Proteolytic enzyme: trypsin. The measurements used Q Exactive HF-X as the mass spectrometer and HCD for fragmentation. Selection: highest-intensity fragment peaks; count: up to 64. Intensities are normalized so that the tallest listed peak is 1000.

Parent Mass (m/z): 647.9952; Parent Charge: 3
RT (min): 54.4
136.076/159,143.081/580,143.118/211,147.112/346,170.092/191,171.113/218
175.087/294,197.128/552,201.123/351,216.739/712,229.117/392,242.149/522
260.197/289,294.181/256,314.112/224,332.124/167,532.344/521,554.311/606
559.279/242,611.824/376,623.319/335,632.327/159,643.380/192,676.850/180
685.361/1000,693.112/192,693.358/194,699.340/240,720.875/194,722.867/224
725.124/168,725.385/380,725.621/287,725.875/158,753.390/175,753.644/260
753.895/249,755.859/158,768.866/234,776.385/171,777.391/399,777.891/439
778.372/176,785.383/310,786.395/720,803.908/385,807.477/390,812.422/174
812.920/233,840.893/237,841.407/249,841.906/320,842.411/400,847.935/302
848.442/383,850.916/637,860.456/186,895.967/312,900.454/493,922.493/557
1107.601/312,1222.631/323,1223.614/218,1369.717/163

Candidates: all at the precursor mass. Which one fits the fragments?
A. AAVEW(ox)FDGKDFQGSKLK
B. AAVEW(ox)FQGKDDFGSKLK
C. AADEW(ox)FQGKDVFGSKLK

Pick A, AAVEW(ox)FDGKDFQGSKLK. Matches among the b and y ions: 16 for A, 13 for B and 6 for C.

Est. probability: 0.90
Fragment annotation: y12(2+) (685.361); y13(2+) (786.395); y14(2+) (850.916); y10(2+) (554.311); b2 (143.081); y8 (922.493); b3 (242.149); y5 (532.344); y15(2+) (900.454); y13-NH3(2+) (777.891); y14-NH3(2+) (842.411); y13-H2O(2+) (777.391); int. VE (229.117); y7 (807.477); y11(2+) (611.824); int. VE-CO (201.123); y1 (147.112); y11 (1222.631); y10 (1107.601); y2 (260.197); int. EW(ox)-H2O (314.112); int. AV (171.113); int. AV-CO (143.118); y6-NH3 (643.380); y12-NH3(2+) (676.850); int. EW(ox) (332.124); y12 (1369.717)